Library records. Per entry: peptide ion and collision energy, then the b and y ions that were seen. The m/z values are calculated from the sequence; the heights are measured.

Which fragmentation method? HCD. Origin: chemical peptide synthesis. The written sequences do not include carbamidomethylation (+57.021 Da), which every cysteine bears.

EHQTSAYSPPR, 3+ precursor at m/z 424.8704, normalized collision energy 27
904.380; 1 b8
817.348; 9 b7
777.389; 1 y7
690.357; 7 y6
654.284; 36 b6
619.320; 35 y5
583.247; 8 b5
496.215; 8 b4
456.257; 100 y4
452.693; 1 b8^2+
409.177; 1 b7^2+
395.167; 11 b3
369.224; 87 y3
327.646; 1 b6^2+
310.164; 4 y5^2+
292.127; 1 b5^2+
272.172; 20 y2
267.109; 11 b2
248.611; 1 b4^2+
228.632; 10 y4^2+
185.116; 19 y3^2+
175.119; 15 y1

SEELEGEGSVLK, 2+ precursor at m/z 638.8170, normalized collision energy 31
1060.552; 44 y10
931.509; 56 y9
818.425; 89 y8
689.383; 100 y7
632.361; 16 y6
503.319; 26 y5
459.209; 11 b4
346.124; 73 b3
260.197; 19 y2
217.082; 90 b2
147.113; 31 y1

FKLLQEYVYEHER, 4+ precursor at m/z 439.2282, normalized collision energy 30
832.395; 23 y6
759.440; 4 b6
733.326; 100 y5
570.263; 44 y4
562.754; 3 y8^2+
536.279; 3 y12^3+
502.339; 9 b4
498.233; 20 y7^2+
441.220; 36 y3
416.701; 32 y6^2+
389.255; 19 b3
367.167; 50 y5^2+
332.491; 3 y7^3+
304.162; 12 y2
276.171; 14 b2
221.114; 9 y3^2+
175.119; 24 y1

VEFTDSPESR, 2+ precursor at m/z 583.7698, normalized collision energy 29
1067.464; 11 y9
938.421; 100 y8
791.353; 53 y7
690.305; 47 y6
679.293; 1 b6
592.261; 1 b5
575.278; 47 y5
534.236; 1 y9^2+
488.246; 23 y4
477.234; 2 b4
469.714; 8 y8^2+
396.180; 2 y7^2+
391.194; 1 y3
376.187; 6 b3
288.143; 1 y5^2+
262.151; 9 y2
229.118; 74 b2
175.119; 2 y1

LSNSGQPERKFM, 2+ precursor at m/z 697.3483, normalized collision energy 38
1280.605; 9 y11
1193.573; 12 y10
1097.570; 3 b10
1079.530; 23 y9
992.498; 29 y8
935.477; 7 y7
807.418; 100 y6
710.365; 4 y5
640.806; 5 y11^2+
622.823; 2 b11^2+
597.290; 3 y10^2+
581.323; 14 y4
540.269; 4 y9^2+
459.220; 6 b5
425.222; 5 y3
404.213; 5 y6^2+
402.198; 4 b4
315.166; 4 b3
297.127; 6 y2
201.123; 13 b2
150.058; 5 y1

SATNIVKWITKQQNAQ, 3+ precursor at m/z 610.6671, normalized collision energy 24
1116.580; 3 y9
1114.625; 7 b10
1013.578; 15 b9
930.500; 4 y8
900.494; 25 b8
871.981; 3 y15^2+
842.462; 66 b15^2+
836.462; 56 y14^2+
817.416; 42 y7
806.944; 41 b14^2+
785.939; 31 y13^2+
749.922; 13 b13^2+
728.917; 14 y12^2+
716.369; 12 y6
714.414; 6 b7
685.893; 4 b12^2+
672.375; 38 y11^2+
622.841; 7 y10^2+
621.864; 1 b11^2+
588.274; 4 y5
586.320; 13 b6
558.793; 2 y9^2+
557.816; 4 b10^2+
507.293; 9 b9^2+
487.251; 19 b5
465.754; 2 y8^2+
460.215; 3 y4
450.751; 8 b8^2+
409.212; 4 y7^2+
374.167; 8 b4
332.156; 6 y3
260.124; 12 b3
218.114; 28 y2
159.076; 29 b2
147.076; 100 y1

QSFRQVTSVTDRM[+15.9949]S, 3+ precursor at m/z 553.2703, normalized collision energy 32
934.474; 13 b8
912.409; 29 y8
847.442; 7 b7
811.361; 63 y7
765.372; 25 y13^2+
746.394; 11 b6
724.329; 26 y6
721.856; 19 y12^2+
703.363; 3 b12^2+
648.322; 7 y11^2+
647.326; 14 b5
625.261; 100 y5
524.213; 22 y4
519.267; 11 b4
467.741; 3 b8^2+
424.225; 3 b7^2+
409.186; 14 y3
373.701; 6 b6^2+
362.668; 4 y6^2+
324.167; 9 b5^2+
313.134; 7 y5^2+
216.098; 5 b2
106.050; 9 y1

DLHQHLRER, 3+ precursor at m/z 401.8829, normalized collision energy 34
544.807; 4 y8^2+
488.265; 51 y7^2+
304.162; 9 y2
229.118; 15 b2
175.119; 100 y1

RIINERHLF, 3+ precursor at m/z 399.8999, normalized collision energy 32
928.500; 1 y7
815.416; 6 y6
782.463; 29 b6
701.373; 3 y5
626.362; 13 b5
572.330; 3 y4
516.807; 11 b8^2+
497.319; 7 b4
460.265; 85 b7^2+
391.735; 100 b6^2+
383.277; 8 b3
313.685; 1 b5^2+
286.669; 1 y4^2+
279.170; 7 y2
270.192; 15 b2
166.086; 29 y1

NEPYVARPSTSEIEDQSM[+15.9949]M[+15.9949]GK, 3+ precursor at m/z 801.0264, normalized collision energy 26
1331.623; 4 b12
1079.493; 100 y19^2+
1070.449; 12 y9
1030.967; 13 y18^2+
957.365; 18 y8
949.435; 23 y17^2+
899.901; 15 y16^2+
864.382; 4 y15^2+
828.323; 14 y7
787.378; 4 b14^2+
786.332; 4 y14^2+
713.296; 8 y6
585.237; 12 y5
535.728; 4 y9^2+
498.205; 3 y4
414.665; 3 y7^2+
351.170; 4 y3
341.146; 5 b3
244.093; 46 b2
204.134; 3 y2
147.113; 3 y1

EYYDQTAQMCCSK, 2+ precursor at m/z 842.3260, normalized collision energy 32
1391.539; 25 y11
1228.475; 48 y10
1113.449; 26 y9
985.390; 91 y8
884.342; 100 y7
871.347; 2 b7
813.305; 56 y6
800.310; 4 b6
685.247; 94 y5
571.203; 6 b4
554.206; 95 y4
456.177; 4 b3
407.156; 24 y6^2+
394.175; 74 y3
293.113; 59 b2
234.145; 25 y2
147.113; 8 y1

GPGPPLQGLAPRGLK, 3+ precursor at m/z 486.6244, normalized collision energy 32
939.573; 23 y9
817.457; 7 b9
811.515; 100 y8
754.493; 17 y7
704.373; 22 b8
656.380; 6 b14^2+
652.396; 71 y13^2+
647.351; 6 b7
641.409; 59 y6
575.359; 46 y11^2+
570.372; 71 y5
519.293; 38 b6
470.290; 7 y9^2+
406.261; 9 y8^2+
406.208; 35 b5
321.208; 12 y6^2+
309.156; 38 b4
285.690; 7 y5^2+
260.197; 5 y2
212.103; 8 b3
155.081; 59 b2
147.113; 21 y1

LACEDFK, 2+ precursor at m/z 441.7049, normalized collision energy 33
769.319; 100 y6
698.281; 79 y5
538.251; 19 y4
409.208; 21 y3
349.644; 6 y5^2+
294.181; 78 y2
185.128; 27 b2
147.113; 65 y1